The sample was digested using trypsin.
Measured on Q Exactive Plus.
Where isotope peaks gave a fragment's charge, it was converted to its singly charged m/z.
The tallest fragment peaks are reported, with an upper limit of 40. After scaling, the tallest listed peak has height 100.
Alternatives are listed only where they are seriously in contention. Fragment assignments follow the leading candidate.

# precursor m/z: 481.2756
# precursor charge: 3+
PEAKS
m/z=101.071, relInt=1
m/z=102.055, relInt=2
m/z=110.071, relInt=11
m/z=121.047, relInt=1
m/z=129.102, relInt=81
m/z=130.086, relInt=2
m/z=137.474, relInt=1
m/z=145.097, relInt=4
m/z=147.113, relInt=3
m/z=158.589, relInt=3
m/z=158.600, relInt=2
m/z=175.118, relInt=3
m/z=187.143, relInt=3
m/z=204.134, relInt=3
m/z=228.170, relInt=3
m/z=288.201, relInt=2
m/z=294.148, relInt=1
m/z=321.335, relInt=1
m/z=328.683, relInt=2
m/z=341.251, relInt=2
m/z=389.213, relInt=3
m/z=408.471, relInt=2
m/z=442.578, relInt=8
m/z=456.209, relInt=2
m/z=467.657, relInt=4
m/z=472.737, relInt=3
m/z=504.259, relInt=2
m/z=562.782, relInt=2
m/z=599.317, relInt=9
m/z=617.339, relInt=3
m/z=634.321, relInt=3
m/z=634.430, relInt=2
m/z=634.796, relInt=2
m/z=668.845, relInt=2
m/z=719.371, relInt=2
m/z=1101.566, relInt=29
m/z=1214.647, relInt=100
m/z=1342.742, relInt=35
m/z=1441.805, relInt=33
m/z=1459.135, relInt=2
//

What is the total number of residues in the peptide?
It has 13 residues.

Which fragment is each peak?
[(147.113, "y1 +K"), (204.134, "y2 +G"), (389.213, "y4 +AN"), (1101.566, "y10"), (1214.647, "y11 +I"), (1342.742, "y12 +K"), (228.170, "b2 +VK"), (341.251, "b3 +I"), (129.102, "y1-H2O"), (130.086, "y1-NH3"), (599.317, "y11-NH3(2+)"), (1441.805, "parent"), (102.055, "imm. E")]

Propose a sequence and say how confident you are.
VKIANRELEANGK, probability 99%